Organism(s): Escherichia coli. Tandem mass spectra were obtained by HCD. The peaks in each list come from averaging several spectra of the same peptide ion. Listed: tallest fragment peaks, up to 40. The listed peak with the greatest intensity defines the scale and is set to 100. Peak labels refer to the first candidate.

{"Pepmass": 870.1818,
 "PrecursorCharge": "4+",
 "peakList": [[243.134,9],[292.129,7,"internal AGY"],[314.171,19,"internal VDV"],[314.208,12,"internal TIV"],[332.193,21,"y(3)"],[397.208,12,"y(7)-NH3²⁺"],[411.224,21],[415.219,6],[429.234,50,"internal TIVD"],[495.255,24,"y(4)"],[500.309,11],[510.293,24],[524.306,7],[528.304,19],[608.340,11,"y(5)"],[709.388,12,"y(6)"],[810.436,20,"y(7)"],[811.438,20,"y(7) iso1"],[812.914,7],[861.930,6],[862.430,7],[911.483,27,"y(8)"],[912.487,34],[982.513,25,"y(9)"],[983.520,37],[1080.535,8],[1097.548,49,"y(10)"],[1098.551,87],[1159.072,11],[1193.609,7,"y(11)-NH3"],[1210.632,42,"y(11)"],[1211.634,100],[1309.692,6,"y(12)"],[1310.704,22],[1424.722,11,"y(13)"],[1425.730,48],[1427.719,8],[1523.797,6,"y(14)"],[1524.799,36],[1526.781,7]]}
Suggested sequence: AQSSLDAM[+15.9949]EAGYSVGTRTIVDVLDATTTLYNAK
Confidence: very likely
Chemical formula: C148H241N39O55S
Monoisotopic mass: 3476.6981 Da
Bond coverage: 12 of 32
Source protein: Outer membrane protein TolC (tolC, P02930)
Organism: Escherichia coli
Residues whose order the peaks leave open: A1-I19, N31-K33